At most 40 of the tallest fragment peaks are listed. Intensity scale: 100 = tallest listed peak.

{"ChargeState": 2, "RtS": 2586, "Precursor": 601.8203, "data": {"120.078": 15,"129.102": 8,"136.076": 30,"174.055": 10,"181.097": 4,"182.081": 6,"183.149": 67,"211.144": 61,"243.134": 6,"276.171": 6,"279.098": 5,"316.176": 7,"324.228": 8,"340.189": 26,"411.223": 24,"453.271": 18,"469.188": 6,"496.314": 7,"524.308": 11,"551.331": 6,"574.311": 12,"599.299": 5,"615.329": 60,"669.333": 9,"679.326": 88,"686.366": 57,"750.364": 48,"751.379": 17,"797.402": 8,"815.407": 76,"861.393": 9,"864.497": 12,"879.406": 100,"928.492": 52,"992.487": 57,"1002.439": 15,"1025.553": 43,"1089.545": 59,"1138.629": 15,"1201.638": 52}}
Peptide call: LPLEEHYRF-[Amidated] 0.98
Elemental formula: C57H83N15O14
Theoretical neutral mass: 1201.6244 Da
Precursor error: +1.4 ppm
Matched intensity: 45%
Cleavages seen: 4 of 8
Precursor neutral mass: 1201.626 Da
Ions assigned:
m/z 750.364: y5
m/z 879.406: y6
m/z 992.487: y7
m/z 1089.545: y8
m/z 211.144: b2
m/z 324.228: b3
m/z 453.271: b4
m/z 861.393: y6-H2O
m/z 183.149: a2
m/z 243.134: int. LE
m/z 340.189: int. PLE
m/z 120.078: imm F
m/z 136.076: imm Y

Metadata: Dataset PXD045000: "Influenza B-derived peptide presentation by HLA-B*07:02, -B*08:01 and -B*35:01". The sample originates from Homo sapiens. The sample: strain: C1R.B*35:01; material: B-lymphoblastoid cells; genotype: transfected with HLA-B*35:01; treatment: uninfected; extract: HLA class I peptides immunopurified with W6/32 antibody; fraction: pool 9. Take into account that no protease digestion was applied to these peptides. Recorded on Q Exactive.